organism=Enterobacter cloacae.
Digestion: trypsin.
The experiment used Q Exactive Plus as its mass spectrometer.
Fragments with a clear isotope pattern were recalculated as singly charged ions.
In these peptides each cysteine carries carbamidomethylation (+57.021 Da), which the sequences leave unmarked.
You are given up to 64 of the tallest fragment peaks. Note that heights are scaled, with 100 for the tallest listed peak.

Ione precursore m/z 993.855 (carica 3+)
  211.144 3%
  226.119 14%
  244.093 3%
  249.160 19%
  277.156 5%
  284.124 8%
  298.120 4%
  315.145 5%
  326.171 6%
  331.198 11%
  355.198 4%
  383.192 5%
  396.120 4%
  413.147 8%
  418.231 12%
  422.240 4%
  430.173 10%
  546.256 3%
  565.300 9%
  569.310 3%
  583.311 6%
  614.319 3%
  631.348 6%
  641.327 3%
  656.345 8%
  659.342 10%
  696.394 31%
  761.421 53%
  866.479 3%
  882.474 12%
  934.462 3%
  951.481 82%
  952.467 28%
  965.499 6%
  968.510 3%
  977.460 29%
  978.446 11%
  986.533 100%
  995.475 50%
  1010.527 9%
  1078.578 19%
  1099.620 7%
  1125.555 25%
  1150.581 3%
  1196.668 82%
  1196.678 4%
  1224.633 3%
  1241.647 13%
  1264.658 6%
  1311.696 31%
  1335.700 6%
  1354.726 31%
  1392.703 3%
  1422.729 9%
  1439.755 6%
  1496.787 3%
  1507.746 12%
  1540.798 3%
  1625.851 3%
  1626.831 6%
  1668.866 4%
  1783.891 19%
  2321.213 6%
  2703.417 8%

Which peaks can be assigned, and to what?
m/z 331.198: y3
m/z 418.231: y4
m/z 565.300: y5
m/z 761.421: y7
m/z 986.533: y9
m/z 1099.620: y10
m/z 1196.668: y11
m/z 1311.696: y12
m/z 656.345: y12(2+)
m/z 1439.755: y13
m/z 1625.851: y14
m/z 2321.213: y20
m/z 2703.417: y24
m/z 277.156: b2
m/z 659.342: b6
m/z 1241.647: b11
m/z 1354.726: b12
m/z 1540.798: b13
m/z 1668.866: b14
m/z 1783.891: b15
m/z 1422.729: y13-17
m/z 641.327: b6-18
m/z 866.479: b8-18
m/z 249.160: a2
m/z 631.348: a6
m/z 211.144: PL internal
m/z 226.119: PQ internal
m/z 244.093: QD internal
m/z 284.124: GPE internal
m/z 315.145: WQ internal
m/z 326.171: PEV internal
m/z 355.198: PKE internal
m/z 383.192: GPEV internal
m/z 422.240: PQPV internal
m/z 430.173: WQD internal
m/z 569.310: PQPVF internal
m/z 583.311: PKEDL internal
m/z 696.394: PKEDLI internal

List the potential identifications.
YIGPEVPKEDLIWQDPLPQPVFSPSK (prob. 99%)

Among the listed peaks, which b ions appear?
b2, b6, b11, b12, b13, b14 and b15.

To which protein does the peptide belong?
Catalase-peroxidase (katG, A0A7H8UBD6), residues 422 to 447.

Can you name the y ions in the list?
y3, y4, y5, y7, y9, y10, y11, y12, y13, y14, y20 and y24.

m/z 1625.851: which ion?
The peak at m/z 1625.851 belongs to y14, i.e. the last 14 residues (WQDPLPQPVFSPSK), charge 1+.